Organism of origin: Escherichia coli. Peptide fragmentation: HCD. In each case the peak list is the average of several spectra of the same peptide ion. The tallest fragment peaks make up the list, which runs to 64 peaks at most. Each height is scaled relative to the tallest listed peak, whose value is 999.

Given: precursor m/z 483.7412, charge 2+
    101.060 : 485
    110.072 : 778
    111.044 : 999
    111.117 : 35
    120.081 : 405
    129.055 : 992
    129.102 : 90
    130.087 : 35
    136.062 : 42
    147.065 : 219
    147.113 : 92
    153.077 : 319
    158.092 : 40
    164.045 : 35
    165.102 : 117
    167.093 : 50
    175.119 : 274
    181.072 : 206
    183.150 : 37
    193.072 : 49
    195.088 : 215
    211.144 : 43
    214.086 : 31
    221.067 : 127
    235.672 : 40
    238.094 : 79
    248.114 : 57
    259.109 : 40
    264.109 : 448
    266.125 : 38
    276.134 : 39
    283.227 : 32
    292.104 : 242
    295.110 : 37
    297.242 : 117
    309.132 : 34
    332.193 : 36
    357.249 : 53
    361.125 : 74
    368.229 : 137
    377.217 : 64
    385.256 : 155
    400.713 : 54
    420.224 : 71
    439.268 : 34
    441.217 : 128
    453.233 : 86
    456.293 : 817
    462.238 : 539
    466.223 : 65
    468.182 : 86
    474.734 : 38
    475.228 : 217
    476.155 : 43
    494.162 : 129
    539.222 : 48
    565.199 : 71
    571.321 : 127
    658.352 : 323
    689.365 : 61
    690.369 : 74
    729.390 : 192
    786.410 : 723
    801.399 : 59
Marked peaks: 175.119 is y1 +R | 385.256 is y3 +PL | 456.293 is y4 +A | 571.321 is y5 +D | 658.352 is y6 +S | 729.390 is y7 +A | 786.410 is y8 +G | 181.072 is b1 +[+43.0058]-H | 238.094 is b2 +G | 309.132 is b3 +A | 158.092 is y1-NH3 | 368.229 is y3-NH3 | 439.268 is y4-NH3 | 153.077 is a1 | 474.734 is precursor-H2O++ | 475.228 is precursor-NH3++ | 110.072 is imm(H)
Peptide: [+43.0058]-HGASDAPLR (firm, 99%)
Elemental formula: C39H63N15O14; Explained intensity: 39%; Cleavages seen: 7 of 8